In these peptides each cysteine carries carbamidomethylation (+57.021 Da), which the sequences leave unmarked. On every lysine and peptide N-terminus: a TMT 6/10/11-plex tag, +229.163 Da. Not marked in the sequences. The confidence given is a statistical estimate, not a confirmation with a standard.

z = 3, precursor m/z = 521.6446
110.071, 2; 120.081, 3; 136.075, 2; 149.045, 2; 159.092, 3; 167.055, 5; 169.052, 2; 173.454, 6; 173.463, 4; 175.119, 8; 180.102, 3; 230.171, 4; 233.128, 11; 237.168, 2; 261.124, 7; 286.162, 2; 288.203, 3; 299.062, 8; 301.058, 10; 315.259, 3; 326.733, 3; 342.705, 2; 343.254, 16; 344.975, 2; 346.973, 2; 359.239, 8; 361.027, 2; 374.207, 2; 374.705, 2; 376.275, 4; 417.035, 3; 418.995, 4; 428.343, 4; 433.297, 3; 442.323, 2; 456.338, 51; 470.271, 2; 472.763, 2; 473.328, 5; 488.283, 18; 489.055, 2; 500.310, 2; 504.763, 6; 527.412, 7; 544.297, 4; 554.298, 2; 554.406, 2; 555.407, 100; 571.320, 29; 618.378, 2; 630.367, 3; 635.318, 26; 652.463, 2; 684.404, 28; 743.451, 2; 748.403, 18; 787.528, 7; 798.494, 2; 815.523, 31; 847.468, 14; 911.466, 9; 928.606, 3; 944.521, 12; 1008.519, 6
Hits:
- LLVPYLM(+15.99)EAIR, probability 0.99
PTMs: oxidation on M7
Molecular formula: C70[13C]4H124N15[15N]O18S
Theoretical neutral mass: 1561.9105 Da
Precursor mass error: +1.0 ppm
Matched intensity: 82%
Protein match: Hydroxyacyl-coenzyme A dehydrogenase, mitochondrial (HADH, Q16836)
Location: 222-232
Organism: Homo sapiens
Neutral mass: 1561.912 Da
Assigned peaks:
555.407,b3
456.338,b2
815.523,b5
571.320,y5-64
684.404,y6-64
635.318,y5
488.283,y4
748.403,y6
343.254,b1
847.468,y7-64
944.521,y8-64
233.128,int. PY-28
911.466,y7
175.119,y1
359.239,y3
527.412,a3
261.124,int. PY
787.528,a5
504.763,y8^2
1008.519,y8
230.171,cleaved tag
428.343,a2
315.259,a1
288.203,y2
928.606,b6
652.463,b4
470.271,y4-18
342.705,y6-64^2
374.705,y6^2
136.075,imm. Y
472.763,y8-64^2
374.207,int. PYL
554.298,y9^2
500.310,parent-64^3

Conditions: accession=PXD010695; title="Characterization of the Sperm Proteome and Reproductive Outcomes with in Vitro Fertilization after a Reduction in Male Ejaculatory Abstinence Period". This sample is of Homo sapiens origin. Sample details: material: sperm from semen; clinical group: normal. Digestion was done with trypsin. Fragment spectra were generated by HCD and measured on Orbitrap Fusion.